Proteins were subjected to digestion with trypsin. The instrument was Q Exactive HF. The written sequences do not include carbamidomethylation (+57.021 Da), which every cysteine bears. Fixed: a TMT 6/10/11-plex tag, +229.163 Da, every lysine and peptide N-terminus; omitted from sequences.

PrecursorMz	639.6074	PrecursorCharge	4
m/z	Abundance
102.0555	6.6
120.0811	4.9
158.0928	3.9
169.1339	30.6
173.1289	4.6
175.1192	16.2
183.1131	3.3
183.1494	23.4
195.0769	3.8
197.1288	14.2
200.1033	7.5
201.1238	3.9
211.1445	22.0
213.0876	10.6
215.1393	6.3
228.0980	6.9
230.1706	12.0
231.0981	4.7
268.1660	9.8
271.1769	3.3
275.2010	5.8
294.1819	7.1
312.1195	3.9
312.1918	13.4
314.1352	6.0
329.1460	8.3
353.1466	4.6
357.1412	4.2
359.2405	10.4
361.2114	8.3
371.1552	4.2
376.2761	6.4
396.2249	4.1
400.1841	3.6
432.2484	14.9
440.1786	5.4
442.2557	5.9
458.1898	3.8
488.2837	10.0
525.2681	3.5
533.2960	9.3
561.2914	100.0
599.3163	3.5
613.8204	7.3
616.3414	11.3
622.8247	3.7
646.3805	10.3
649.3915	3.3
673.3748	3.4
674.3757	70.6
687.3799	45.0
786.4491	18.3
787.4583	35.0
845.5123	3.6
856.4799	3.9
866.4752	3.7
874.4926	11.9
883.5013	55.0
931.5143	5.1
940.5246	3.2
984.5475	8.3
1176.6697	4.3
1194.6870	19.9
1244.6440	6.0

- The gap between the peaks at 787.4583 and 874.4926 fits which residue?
  The separation is 87.0343, consistent with serine (S) at residue mass 87.0320.

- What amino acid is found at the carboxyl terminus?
  Arginine, R.

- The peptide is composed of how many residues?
  22 residues long.

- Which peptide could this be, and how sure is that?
  MAEILSGTETVPLTPVAQEALR
Match confidence: confident, 99%
Competing matches: nothing close

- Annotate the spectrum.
  175.1192: y1 +R | 359.2405: y3 +AL | 488.2837: y4 +E | 616.3414: y5 +Q | 687.3799: y6 +A | 786.4491: y7 +V | 883.5013: y8 +P | 442.2557: y8 2+ | 984.5475: y9 +T | 1194.6870: y11 +PL | 361.2114: b1 +M | 432.2484: b2 +A | 561.2914: b3 +E | 674.3757: b4 +I | 787.4583: b5 +L | 874.4926: b6 +S | 931.5143: b7 +G | 158.0928: y1-NH3 | 271.1769: y2-NH3 | 599.3163: y5-NH3 | 866.4752: y8-NH3 | 1176.6697: y11-H2O | 856.4799: b6-H2O | 1244.6440: b10-H2O | 533.2960: a3 | 646.3805: a4 | 169.1339: int. VP-CO | 173.1289: int. LS-CO | 183.1131: int. LS-H2O | 183.1494: int. PL-CO | 197.1288: int. VP | 200.1033: int. AQ | 201.1238: int. LS | 211.1445: int. PL | 213.0876: int. TE-H2O | 215.1393: int. LT | 231.0981: int. TE | 268.1660: int. PVA | 294.1819: int. PLT-H2O | 312.1918: int. PLT | 329.1460: int. AQE | 396.2249: int. PVAQ | 400.1841: int. AQEA | 525.2681: int. PVAQE | 102.0555: imm E | 230.1706: cleaved tag

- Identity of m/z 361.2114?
  Ion: b1. m/z: 361.2114. Corresponds to the first residue (M), charge 1+.